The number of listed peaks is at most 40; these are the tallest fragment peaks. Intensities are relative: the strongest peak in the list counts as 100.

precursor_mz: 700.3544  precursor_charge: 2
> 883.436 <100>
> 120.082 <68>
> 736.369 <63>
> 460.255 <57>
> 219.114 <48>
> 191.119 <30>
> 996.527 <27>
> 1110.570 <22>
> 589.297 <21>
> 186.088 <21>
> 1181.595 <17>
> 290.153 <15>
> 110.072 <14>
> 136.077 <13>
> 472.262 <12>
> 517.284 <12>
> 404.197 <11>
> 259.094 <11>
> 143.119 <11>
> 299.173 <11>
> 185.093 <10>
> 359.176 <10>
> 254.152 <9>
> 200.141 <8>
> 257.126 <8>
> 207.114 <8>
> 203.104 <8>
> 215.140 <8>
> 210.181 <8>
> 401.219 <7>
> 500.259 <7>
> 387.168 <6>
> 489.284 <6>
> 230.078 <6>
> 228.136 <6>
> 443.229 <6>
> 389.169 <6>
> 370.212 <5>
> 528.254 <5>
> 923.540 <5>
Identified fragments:
y4	460.255
y5 +E	589.297
y6 +F	736.369
y7 +F	883.436
y8 +L	996.527
y9 +N	1110.570
y10 +A	1181.595
b2 +FA	219.114
b3 +A	290.153
b4 +N	404.197
b5 +L	517.284
y4-NH3	443.229
b4-NH3	387.168
b5-NH3	500.259
a2	191.119
a5	489.284
internal PS	185.093
internal AN	186.088
internal NL-CO	200.141
internal NL	228.136
internal AAN	257.126
internal ANL	299.173
internal AANL	370.212
immonium F	120.082
Assignment: FAANLFFEPSTR (prob. 99%)
Mods: none
Chemical formula: C66H94N16O18
Error: +0.7 ppm
Share of listed intensity explained: 81%
Protein match: Aspartate carbamoyltransferase catalytic subunit (pyrB, P05654)
Species: Bacillus subtilis

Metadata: The sample originates from Bacillus subtilis subsp. subtilis str. 168. Experimental condition: strain: 168. The proteins had been digested by trypsin. For these measurements the instrument was Q Exactive.